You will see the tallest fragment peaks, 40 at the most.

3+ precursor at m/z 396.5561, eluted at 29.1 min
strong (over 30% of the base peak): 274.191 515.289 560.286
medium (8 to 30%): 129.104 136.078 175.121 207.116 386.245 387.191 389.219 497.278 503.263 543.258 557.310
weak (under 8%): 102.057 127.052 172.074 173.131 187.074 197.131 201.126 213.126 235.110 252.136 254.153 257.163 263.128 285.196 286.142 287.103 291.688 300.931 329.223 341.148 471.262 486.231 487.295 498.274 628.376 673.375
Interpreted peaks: y1 = 175.12, y2 = 274.19, y3 = 389.22, y4 = 503.26, y4++ = 252.14, y5 = 560.29, y6 = 673.38, b3 = 329.22, b4 = 386.25, b5 = 515.29, b6 = 628.38, y2-NH3 = 257.16, y5-NH3 = 543.26, b2-NH3 = 213.13, b5-H2O = 497.28, a5 = 487.30, internal GN = 172.07, internal TV-CO = 173.13, internal GE = 187.07, internal TV = 201.13, internal VGE = 286.14, internal GND = 287.10, internal TVGE = 387.19, Imm-E = 102.06
Interpretation: KTVGEIGNDVR
Chance of being right: 99%
Molecular formula: C49H86N16O18 | Calculated monoisotopic mass: 1186.6306 Da | Explained intensity: 81% | Backbone bonds with an ion: 8 of 10 | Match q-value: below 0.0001 | Protein match: Phenylalanine--tRNA ligase alpha subunit (pheS, A0AB35FXA9) | Position in protein: 55-65

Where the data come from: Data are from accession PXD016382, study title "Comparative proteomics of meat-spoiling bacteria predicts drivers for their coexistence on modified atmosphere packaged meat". The digesting enzyme was trypsin. Fragment spectra were generated by HCD and measured on Q Exactive HF-X.